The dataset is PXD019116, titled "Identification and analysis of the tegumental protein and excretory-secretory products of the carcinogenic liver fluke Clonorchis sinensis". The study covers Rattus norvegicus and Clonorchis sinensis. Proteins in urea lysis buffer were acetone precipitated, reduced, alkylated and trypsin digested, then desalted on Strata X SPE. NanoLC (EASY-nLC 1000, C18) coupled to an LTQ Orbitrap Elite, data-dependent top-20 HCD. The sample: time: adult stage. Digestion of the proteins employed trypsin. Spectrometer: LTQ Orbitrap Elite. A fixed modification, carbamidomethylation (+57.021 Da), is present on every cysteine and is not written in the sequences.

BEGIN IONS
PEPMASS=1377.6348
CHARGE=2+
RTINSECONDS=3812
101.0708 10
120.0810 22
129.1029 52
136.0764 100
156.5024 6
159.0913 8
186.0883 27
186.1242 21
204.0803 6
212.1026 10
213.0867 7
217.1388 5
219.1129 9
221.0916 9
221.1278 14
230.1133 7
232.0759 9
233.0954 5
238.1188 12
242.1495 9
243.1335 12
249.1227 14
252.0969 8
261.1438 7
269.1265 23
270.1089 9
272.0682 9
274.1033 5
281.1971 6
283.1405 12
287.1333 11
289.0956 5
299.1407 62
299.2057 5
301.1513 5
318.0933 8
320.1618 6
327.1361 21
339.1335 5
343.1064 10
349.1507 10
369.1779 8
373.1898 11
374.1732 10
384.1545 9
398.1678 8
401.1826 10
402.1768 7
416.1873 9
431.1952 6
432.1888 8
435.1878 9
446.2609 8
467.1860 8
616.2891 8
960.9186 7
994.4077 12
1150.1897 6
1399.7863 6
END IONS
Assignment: YYGQTFADSILEMLQCASDDGKLE - tentative, 60% / something unlisted - tentative, 40%
Peak annotations: {"imm. Q": 101.0708, "imm. F": 120.0810, "imm. Y": 136.0764, "y2-H2O": 243.1335, "y2": 261.1438, "ADS internal": 274.1033, "GQT internal": 287.1333, "a2": 299.1407, "GKL internal": 299.2057, "DGK internal": 301.1513, "SDD internal": 318.0933, "TFA internal": 320.1618, "b2": 327.1361, "YGQ internal": 349.1507, "MLQ internal": 373.1898, "LEM internal": 374.1732, "b3": 384.1545, "LQC internal": 402.1768, "TFAD internal": 435.1878, "y4": 446.2609, "y9": 994.4077}